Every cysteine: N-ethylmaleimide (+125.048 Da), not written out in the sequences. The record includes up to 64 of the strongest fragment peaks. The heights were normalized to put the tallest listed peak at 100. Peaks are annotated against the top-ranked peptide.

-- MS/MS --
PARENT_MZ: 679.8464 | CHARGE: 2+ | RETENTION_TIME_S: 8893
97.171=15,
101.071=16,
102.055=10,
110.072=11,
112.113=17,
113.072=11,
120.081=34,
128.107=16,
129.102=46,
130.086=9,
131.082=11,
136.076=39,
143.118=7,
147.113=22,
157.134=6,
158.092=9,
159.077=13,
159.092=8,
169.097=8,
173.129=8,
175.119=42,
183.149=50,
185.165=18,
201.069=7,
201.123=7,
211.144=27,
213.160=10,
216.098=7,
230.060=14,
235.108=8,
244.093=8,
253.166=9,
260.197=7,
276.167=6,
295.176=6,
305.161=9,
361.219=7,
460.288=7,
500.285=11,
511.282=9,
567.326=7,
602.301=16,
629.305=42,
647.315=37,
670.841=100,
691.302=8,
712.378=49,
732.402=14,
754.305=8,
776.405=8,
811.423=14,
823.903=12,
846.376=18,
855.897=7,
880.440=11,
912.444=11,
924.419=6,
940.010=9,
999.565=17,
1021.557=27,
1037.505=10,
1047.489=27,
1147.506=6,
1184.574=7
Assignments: 120.081 [immonium F]; 128.107 [a(1)+]; 136.076 [immonium Y]; 158.092 [y(1)-NH3+]; 175.119 [y(1)+]; 295.176 [b(2)-NH3+]; 305.161 [y(2)-NH3+]; 602.301 [y(10)++]; 629.305 [b(5)-H2O+]; 647.315 [b(5)+]; 670.841 [p-H2O++]; 712.378 [y(6)+]; 924.419 [b(8)+]; 1037.505 [b(9)+]; 1047.489 [y(9)+]; 1184.574 [b(10)+]
Matches:
#1 [+42.0106]-LRGYDYGGIFR [fair, 75%]
Measured neutral mass: 1357.678 Da

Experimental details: The sample analysed here came from Drosophila melanogaster. Experimental condition: strain: S2R+; material: cells; genotype: control knockdown (lacZ dsRNA). Protease for the digest: trypsin. The instrument in this experiment was Q Exactive Plus; ions were fragmented by HCD.